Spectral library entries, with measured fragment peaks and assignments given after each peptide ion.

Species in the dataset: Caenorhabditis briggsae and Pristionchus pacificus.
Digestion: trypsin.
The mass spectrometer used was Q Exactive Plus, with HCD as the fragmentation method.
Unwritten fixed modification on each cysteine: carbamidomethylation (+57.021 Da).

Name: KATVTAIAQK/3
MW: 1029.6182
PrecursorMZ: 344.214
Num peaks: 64
72.082 345 Imm-V
74.061 203 y1++
84.045 50 Imm-Q-NH3
84.081 327 Imm-K-NH3
86.097 999 Imm-L/I
87.056 38
88.040 48
101.072 81 Imm-Q
102.056 55
110.072 211
112.087 33
120.081 69
129.102 330 y1-H2O
130.087 105 y1-NH3
133.985 42
143.118 47
147.113 204 y1
155.994 36
157.134 92 AI-CO internal
159.065 51
171.113 33
171.149 66
173.092 38 AT internal
173.129 31 TV-CO internal
174.004 66
175.119 77
185.129 62 AI internal
186.634 35
189.087 31
199.181 43
200.103 58 AQ internal
200.140 30 b2
201.124 38 TV internal
213.626 34
230.149 54 y4++
242.150 50 b5-H2O++
244.165 51
253.166 38
257.161 30 y2-H2O
258.143 49 y2-NH3
264.648 36
275.172 45 y2
301.188 42 b3
302.176 33
307.991 69
312.677 47
334.680 69
345.890 29
346.208 230 y3
358.717 31
363.540 74
385.257 37
400.255 85 b4
401.720 45
458.259 29
459.294 123 y4
483.294 70 b5-H2O
486.267 42
487.264 64
501.303 33 b5
530.331 83 y5
549.316 72
554.329 36 b6-H2O
572.341 58 b6
Reliability: 99%